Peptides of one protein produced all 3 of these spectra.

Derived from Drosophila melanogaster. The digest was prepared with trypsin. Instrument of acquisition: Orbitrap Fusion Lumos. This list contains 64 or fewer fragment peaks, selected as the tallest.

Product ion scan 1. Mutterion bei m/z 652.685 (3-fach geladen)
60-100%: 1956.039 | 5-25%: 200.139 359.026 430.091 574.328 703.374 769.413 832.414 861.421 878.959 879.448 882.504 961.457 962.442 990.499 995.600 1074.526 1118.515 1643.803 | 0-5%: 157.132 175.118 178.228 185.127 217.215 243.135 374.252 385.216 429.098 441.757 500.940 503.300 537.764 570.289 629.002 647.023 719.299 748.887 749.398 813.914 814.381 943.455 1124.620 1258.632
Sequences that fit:
  AKLEQQALLEEEAEAKR - 99%
Peak labels: 157.132 (AL-CO internal); 175.118 (y1); 185.127 (AL internal); 200.139 (b2); 243.135 (LE internal); 374.252 (y3); 385.216 (b7 2+); 441.757 (b8 2+); 503.300 (y4); 574.328 (y5); 629.002 (y16 3+); 703.374 (y6); 748.887 (y13-H2O 2+); 769.413 (b7); 813.914 (y14-NH3 2+); 832.414 (y7); 878.959 (y15 2+); 882.504 (b8); 943.455 (y8-H2O); 961.457 (y8); 995.600 (b9); 1074.526 (y9); 1124.620 (b10); 1643.803 (y14); 1956.039 (p)

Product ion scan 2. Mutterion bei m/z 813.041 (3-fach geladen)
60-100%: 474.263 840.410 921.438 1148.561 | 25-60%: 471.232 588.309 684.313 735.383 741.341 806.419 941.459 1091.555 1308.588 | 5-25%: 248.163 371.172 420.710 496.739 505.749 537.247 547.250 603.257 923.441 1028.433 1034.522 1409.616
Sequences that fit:
  HAQEAFGVTSTC[+57.0215]GGLDAFNPETK - 99%
Peak labels: 248.163 (y2); 371.172 (b7 2+); 420.710 (b8 2+); 471.232 (b9 2+); 474.263 (y4); 505.749 (b10-H2O 2+); 537.247 (b5); 588.309 (y5); 684.313 (b6); 735.383 (y6); 741.341 (b7); 806.419 (y7); 840.410 (b8); 921.438 (y8); 923.441 (b9-H2O); 941.459 (b9); 1034.522 (y9); 1091.555 (y10); 1148.561 (y11); 1308.588 (y12); 1409.616 (y13)

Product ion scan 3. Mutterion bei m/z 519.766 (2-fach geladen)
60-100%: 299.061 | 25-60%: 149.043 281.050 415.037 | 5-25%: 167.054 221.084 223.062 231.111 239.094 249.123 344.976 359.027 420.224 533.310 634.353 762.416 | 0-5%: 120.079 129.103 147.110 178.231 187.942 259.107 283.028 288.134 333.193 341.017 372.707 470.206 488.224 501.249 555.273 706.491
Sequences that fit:
  EFGATLSWK - 99%
Peak labels: 120.079 (immonium F); 129.103 (y1-H2O); 147.110 (y1); 249.123 (a2); 259.107 (b2-H2O); 333.193 (y2); 372.707 (y7-H2O 2+); 420.224 (y3); 533.310 (y4); 634.353 (y5); 762.416 (y7)

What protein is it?
Eukaryotic translation initiation factor 3 subunit J (eIF3j, Q7K550).

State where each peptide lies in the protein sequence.
AKLEQQALLEEEAEAKR (68-84), HAQEAFGVTSTCGGLDAFNPETK (111-133), EFGATLSWK (138-146).

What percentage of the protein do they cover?
21% (49 of 236 residues).